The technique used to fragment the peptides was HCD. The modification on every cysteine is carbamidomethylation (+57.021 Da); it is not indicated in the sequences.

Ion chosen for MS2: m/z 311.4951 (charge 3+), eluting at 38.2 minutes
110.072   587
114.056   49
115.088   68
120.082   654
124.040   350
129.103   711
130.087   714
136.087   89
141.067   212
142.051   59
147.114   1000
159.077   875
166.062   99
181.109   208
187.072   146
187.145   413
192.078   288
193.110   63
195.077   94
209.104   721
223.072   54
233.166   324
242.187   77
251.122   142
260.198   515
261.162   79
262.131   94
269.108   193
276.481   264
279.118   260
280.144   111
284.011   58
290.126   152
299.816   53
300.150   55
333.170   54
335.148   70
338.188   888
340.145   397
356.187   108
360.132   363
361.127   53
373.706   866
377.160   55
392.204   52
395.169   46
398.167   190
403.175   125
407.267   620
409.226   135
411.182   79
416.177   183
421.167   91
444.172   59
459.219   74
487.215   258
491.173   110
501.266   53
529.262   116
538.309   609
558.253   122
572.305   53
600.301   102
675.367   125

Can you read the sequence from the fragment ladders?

For precursor m/z 311.4951 and charge 3+: neutral mass 931.463 Da.

From a start of water plus a proton (19.018), the y ions read from the C-terminal end:
y1 147.114: +128.096 = K
y2 260.198: +113.084 = L/I
y3 407.267: +147.069 = F
y4 538.309: +131.042 = M
y5 675.367: +137.058 = H
Intact peptide (MH+) less the final y ion: 257.10 = perhaps A + W, or E + Q (order unknown)

The b series is read from the N-terminus and starts from a proton (1.007):
b? 187.072: +186.065 = perhaps W, or A + D, or E + G (order unknown)
b? 395.169: +208.097 = perhaps A + H (order unknown)

The complement of y 675.367 lies 71.04 from b 187.072: A

So far the sequence reads <186.065>AHMFLK, with masses in place of the unread parts. L is written for L/I.

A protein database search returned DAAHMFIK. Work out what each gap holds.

The gap of 186.065 is DA, calculated 186.064.
Calculated mass 931.459 Da; observed 931.463 Da.

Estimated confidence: near certain
Peak assignments:
110.072,H immonium
120.082,F immonium
129.103,y1-H2O+
130.087,y1-NH3+
147.114,y1+
159.077,a2+
181.109,int. AH-CO
187.072,b2+
209.104,int. AH
233.166,int. FI-CO
242.187,y2-H2O+
251.122,int. MF-CO
260.198,y2+
261.162,int. FI
269.108,int. HM
279.118,int. MF
280.144,int. AAH
338.188,y5++
340.145,int. AHM
373.706,y6++
377.160,b4-H2O+
392.204,int. MFI
395.169,b4+
407.267,y3+
409.226,y7++
411.182,int. AAHM
416.177,int. HMF
487.215,int. AHMF
529.262,int. HMFI
538.309,y4+
675.367,y5+